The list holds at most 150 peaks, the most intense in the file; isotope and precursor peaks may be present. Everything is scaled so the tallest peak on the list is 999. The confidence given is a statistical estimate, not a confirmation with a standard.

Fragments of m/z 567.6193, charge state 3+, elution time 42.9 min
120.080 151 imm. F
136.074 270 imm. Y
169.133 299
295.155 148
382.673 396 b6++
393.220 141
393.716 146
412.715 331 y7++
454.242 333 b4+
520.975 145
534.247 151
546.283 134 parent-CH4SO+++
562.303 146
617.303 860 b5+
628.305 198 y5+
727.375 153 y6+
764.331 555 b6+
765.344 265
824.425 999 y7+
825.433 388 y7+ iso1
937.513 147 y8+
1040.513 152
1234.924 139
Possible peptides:
- ARPEYM[Oxidation]LPVNFYGK | 90%
Elemental formula: C79H117N19O21S; Precursor error: -1.8 ppm; Explained intensity: 74%; Backbone bonds with an ion: 6 of 13; Protein: Alpha-1,4 glucan phosphorylase (pygl-1, Q9N5U1); Organism: Caenorhabditis elegans

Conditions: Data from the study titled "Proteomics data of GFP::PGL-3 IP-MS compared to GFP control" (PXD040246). The sample under study is from Caenorhabditis elegans. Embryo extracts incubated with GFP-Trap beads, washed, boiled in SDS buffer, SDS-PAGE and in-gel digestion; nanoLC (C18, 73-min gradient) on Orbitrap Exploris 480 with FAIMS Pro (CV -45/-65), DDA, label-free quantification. Experimental condition: material: embryos; treatment: heat stress (26 °C); extract: GFP-Trap immunoprecipitation. The peptides result from digestion with trypsin. Instrument: Orbitrap Exploris 480; fragmentation: HCD.